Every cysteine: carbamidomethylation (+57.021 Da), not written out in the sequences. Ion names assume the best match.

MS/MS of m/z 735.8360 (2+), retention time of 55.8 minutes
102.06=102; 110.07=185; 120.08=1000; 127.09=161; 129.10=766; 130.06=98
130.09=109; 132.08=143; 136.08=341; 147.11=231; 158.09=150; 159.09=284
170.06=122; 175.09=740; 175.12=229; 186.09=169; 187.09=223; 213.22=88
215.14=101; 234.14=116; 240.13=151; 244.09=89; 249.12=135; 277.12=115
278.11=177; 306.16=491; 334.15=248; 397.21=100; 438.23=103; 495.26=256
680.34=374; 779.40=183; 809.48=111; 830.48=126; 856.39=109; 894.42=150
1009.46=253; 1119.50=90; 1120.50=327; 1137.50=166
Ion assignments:
ion	m/z
y1 +K	147.11
y2 +S	234.14
y4 +GF	438.23
y5 +G	495.26
y7 +GQ	680.34
y8 +V	779.40
y9 +D	894.42
y10 +D	1009.46
y11 +Q	1137.50
b2 +FW	334.15
y1-H2O	129.10
y1-NH3	130.09
y11-H2O	1119.50
y11-NH3	1120.50
a2	306.16
GQ-CO internal	158.09
GQ internal	186.09
QD internal	244.09
imm(F)	120.08
imm(W)	159.09
Rank 1: FWQDDVGQGGFSK
Match probability: 99%
Competing matches: nothing close
Molecular formula: C67H91N17O21
Calculated monoisotopic mass: 1469.6575 Da
Error: -0.1 ppm
Explained intensity: 61%
Cleavages seen: 9 of 12
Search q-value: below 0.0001
Observed mass: 1469.657 Da
Stretches of unproven order: F1-W2, G7-Q8, G10-F11

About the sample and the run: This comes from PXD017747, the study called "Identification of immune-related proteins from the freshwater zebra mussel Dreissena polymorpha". This one is from Dreissena polymorpha. Enzyme: trypsin. Instrument: Q Exactive HF.